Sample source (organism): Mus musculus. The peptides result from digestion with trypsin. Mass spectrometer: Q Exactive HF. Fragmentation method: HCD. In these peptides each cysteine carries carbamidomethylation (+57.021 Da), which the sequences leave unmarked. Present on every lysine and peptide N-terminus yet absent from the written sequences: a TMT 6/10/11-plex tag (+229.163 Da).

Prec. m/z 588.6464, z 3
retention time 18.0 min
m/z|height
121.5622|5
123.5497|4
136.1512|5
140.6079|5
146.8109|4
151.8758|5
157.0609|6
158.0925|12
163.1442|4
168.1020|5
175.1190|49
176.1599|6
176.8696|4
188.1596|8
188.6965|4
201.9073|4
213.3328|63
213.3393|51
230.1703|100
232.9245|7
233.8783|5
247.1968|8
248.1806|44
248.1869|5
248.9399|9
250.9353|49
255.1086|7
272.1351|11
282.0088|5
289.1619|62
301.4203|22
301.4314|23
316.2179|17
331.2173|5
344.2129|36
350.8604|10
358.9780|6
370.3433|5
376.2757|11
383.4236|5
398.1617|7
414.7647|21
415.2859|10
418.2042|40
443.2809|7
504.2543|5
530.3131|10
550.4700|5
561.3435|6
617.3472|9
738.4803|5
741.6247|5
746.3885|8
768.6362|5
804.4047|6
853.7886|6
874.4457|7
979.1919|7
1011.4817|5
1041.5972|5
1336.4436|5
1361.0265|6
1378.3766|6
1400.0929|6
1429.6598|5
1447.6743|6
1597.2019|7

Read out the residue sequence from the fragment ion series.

The precursor at m/z 588.6464, charge 3+, has a neutral mass of 1762.917 Da.

y ladder as read from the C-terminus, with water plus a proton (19.018) as the base:
y1 175.1190: +156.1012 = R
y2 289.1619: +114.0429 = N
y3 418.2042: +129.0423 = E
Difference between MH+ and the last y ion: 1345.72 = an unassigned stretch

b ladder, starting at 1.007 for a proton, read from the N-terminus:
b1 344.2129: +343.2056 = N with the terminal +229.16
b2 443.2809: +99.0680 = V
b3 530.3131: +87.0322 = S
b4 617.3472: +87.0341 = S
b5 746.3885: +129.0413 = E
b6 874.4457: +128.0572 = Q

Between the cleavages of b 874.4457 and y 418.2042, by the precursor mass: 472.28 = a gap, perhaps D + K(+229.16)

That gives NVSSEQ<472.28>ENR; these steps do not settle the rest.

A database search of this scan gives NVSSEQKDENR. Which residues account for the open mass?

K(tmt)D accounts for the 472.28 gap (calc. 472.285).
Whole peptide: calculated 1762.922 Da, measured 1762.917.

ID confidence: 99%
Fragment annotation:
| m/z | ion |
|---|---|
| 158.0925 | y1-NH3 |
| 175.1190 | y1 |
| 230.1703 | tag ion |
| 272.1351 | y2-NH3 |
| 289.1619 | y2 |
| 316.2179 | a1 |
| 344.2129 | b1 |
| 415.2859 | a2 |
| 418.2042 | y3 |
| 443.2809 | b2 |
| 530.3131 | b3 |
| 617.3472 | b4 |
| 746.3885 | b5 |
| 874.4457 | b6 |